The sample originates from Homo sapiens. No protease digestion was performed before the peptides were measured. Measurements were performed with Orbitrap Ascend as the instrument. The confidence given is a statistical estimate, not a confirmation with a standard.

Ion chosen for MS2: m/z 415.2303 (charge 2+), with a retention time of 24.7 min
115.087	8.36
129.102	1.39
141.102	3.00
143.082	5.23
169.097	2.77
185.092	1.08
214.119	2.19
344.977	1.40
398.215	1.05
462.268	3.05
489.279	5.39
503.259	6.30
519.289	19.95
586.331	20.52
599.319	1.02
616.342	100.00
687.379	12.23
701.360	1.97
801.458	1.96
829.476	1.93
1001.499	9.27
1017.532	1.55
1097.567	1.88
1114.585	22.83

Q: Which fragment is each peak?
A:
115.087: a2
141.102: internal-AP-CO
143.082: b2
169.097: internal-AP
214.119: b3
398.215: internal-PGSR
462.268: y4
519.289: y5
599.319: y6-NH3
616.342: y6
687.379: y7

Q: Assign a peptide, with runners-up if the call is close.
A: AAAPGSRSL, firm

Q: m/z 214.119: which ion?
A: The ion observed at m/z 214.119 is b3. It represents the first 3 residues (AAA), charge 1+.

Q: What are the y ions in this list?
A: y4, y5, y6 and y7.

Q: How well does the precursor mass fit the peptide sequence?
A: Calculation gives m/z 415.2300, hence an error of +0.8 ppm.